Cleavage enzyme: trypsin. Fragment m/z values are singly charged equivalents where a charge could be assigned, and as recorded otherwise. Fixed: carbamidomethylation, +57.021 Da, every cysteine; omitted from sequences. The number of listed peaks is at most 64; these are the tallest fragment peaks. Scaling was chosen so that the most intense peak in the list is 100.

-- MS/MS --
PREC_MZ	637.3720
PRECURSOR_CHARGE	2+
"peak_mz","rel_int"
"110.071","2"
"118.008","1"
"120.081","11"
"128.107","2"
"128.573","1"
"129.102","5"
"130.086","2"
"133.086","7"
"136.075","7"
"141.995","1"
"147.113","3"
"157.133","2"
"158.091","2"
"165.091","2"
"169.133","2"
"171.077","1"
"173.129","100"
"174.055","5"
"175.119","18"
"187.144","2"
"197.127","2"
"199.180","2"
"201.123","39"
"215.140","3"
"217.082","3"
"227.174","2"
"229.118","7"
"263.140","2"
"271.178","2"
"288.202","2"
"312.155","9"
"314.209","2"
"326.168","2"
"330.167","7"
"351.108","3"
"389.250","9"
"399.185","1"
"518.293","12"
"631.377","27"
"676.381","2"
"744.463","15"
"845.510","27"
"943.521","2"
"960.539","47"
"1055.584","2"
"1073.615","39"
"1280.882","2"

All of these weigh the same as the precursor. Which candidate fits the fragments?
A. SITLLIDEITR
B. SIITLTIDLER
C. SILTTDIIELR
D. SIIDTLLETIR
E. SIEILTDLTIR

Option D: SIIDTLLETIR. Matched b and y ions per candidate: 5 for A, 5 for B, 6 for C, 11 for D and 6 for E.

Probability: 0.99
Peaks accounted for: [(158.091, "y1-NH3+"), (173.129, "a2+"), (175.119, "y1+"), (187.144, "int TL-CO"), (197.127, "int TL-H2O"), (199.180, "int II-CO"), (201.123, "b2+"), (215.140, "int TL"), (217.082, "int DT"), (227.174, "int II"), (229.118, "int ID"), (271.178, "y2-NH3+"), (288.202, "y2+"), (312.155, "int IDT-H2O"), (314.209, "b3+"), (330.167, "int IDT"), (389.250, "y3+"), (518.293, "y4+"), (631.377, "y5+"), (744.463, "y6+"), (845.510, "y7+"), (960.539, "y8+"), (1073.615, "y9+")]